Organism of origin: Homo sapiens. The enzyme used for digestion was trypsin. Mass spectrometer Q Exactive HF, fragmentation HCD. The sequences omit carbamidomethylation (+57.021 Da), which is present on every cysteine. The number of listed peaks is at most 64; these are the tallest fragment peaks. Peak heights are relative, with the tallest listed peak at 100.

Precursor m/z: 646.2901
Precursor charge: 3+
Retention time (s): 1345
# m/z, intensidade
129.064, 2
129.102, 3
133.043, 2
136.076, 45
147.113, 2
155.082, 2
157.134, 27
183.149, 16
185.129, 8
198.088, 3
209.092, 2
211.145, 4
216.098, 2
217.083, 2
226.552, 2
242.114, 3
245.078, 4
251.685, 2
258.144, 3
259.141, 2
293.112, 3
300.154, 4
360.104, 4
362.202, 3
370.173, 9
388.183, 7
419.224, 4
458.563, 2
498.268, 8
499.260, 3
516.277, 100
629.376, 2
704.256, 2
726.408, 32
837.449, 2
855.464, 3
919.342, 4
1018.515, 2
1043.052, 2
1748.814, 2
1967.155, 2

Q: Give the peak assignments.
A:
129.102,y1-H2O+
133.043,C(cam) immonium
136.076,Y immonium
147.113,y1+
155.082,int. PG
157.134,a2+
183.149,int. PI-CO
185.129,b2+
198.088,int. SQ-H2O
211.145,int. PI
216.098,int. SQ
217.083,int. DE-CO
242.114,int. PGS
245.078,int. DE
258.144,y2-NH3+
293.112,int. YE
300.154,b3+
360.104,int. DED
362.202,y3+
370.173,int. PGSQ
419.224,y4+
498.268,y5-H2O+
516.277,y5+
704.256,b6+
726.408,y7+
837.449,y8-H2O+
855.464,y8+
919.342,b8+
1018.515,y9+

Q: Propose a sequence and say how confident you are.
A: AIDEDCSQYEPIPGSQK (confident)

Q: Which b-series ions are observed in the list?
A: b2, b3, b6 and b8.

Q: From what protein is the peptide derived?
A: Complement component C8 alpha chain (C8A, P07357), residues 135 to 151.

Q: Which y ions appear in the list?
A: y1, y3, y4, y5, y7, y8 and y9.

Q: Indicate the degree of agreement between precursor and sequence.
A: A theoretical m/z of 646.2913 puts the error at -1.8 ppm.